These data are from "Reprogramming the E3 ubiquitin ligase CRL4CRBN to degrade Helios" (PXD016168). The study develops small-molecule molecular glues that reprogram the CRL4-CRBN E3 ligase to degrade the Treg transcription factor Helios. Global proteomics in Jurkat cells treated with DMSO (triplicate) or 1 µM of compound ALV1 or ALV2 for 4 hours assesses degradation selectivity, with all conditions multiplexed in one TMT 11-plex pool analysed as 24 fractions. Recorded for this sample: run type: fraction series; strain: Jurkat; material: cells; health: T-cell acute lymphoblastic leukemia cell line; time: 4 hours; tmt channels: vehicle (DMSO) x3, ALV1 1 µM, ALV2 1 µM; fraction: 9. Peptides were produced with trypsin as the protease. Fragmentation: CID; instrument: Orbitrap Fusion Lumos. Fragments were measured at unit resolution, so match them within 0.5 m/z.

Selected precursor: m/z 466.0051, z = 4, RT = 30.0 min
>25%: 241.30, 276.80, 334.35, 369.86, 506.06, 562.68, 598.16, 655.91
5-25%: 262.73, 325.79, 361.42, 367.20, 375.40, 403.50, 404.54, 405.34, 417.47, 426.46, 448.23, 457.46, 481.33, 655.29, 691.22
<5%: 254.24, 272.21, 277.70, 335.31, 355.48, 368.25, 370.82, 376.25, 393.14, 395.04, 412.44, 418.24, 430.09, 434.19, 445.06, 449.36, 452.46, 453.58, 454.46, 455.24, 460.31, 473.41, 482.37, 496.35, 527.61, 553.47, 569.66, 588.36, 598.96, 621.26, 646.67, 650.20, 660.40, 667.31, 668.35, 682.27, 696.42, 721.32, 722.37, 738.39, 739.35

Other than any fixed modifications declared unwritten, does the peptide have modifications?
The answer is yes: a TMT 6/10/11-plex tag on the N-terminus and a TMT 6/10/11-plex tag on K12.

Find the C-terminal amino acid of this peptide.
Lysine, written K.

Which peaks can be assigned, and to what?
y6^2 (506.06) | y7^2 +L (562.68) | y8^2 +A (598.16) | y9^2 +D (655.29) | y10^2 +A (691.22) | b1 +[TMT6plex]-H (367.20) | b2 +N (481.33) | b2^2 (241.30) | b3^2 +A (276.80) | b4 +D (667.31) | b4^2 (334.35) | b5 +A (738.39) | b5^2 (369.86) | b6^2 +L (426.46) | b5-NH3 (721.32) | b1 isotope (368.25) | b2 isotope (482.37)

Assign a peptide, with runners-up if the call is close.
[TMT6plex]-HNADALSDRFEK[TMT6plex] - high, 99%

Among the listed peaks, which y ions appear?
y6, y7, y8, y9 and y10.

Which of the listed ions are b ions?
b1, b2, b3, b4, b5 and b6.

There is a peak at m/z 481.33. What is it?
The m/z 481.33 peak is b2, meaning the first 2 residues (HN), charge 1+.